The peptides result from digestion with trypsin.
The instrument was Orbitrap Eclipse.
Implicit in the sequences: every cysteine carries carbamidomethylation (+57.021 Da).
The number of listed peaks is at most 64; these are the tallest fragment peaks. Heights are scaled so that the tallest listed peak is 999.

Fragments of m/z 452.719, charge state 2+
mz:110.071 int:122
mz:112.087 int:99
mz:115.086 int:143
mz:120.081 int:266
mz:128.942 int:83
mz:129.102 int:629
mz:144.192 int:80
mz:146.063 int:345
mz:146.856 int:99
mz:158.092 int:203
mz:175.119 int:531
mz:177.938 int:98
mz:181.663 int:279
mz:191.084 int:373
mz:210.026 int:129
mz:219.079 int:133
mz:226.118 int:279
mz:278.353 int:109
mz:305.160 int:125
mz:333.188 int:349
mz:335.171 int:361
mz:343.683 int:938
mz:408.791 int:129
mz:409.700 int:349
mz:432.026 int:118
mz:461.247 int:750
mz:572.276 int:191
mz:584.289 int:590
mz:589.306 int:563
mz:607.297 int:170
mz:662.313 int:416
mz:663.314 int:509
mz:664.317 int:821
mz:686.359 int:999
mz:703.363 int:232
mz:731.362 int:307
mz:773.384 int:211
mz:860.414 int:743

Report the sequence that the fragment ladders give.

The precursor at m/z 452.719, charge 2+, has a neutral mass of 903.423 Da.

Reading the y ions from the C-terminus, with water plus a proton (19.018) as the start:
y1 175.119: +156.101 = R
y3 333.188: +158.069 = a gap consistent with A + S, or G + T
y4 461.247: +128.059 = Q
y5 589.306: +128.059 = Q
y6 686.359: +97.053 = P
y7 773.384: +87.025 = S
Mass difference, last y ion to MH+: 131.05 = M

Together the steps give MSPQQ[158.069 Da]R, with each open stretch written as its mass.

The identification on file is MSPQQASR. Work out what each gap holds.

AS weighs 158.069, for the gap of 158.069.
Peptide mass: 903.423 Da (calculated).

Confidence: 0.99
Peaks accounted for: 175.12 y1, 333.19 y3, 461.25 y4, 589.31 y5, 686.36 y6, 343.68 y6^2, 773.38 y7, 219.08 b2, 158.09 y1-NH3, 572.28 y5-NH3, 335.17 y6-NH3^2, 191.08 a2, 226.12 PQ internal, 112.09 immonium R-NH3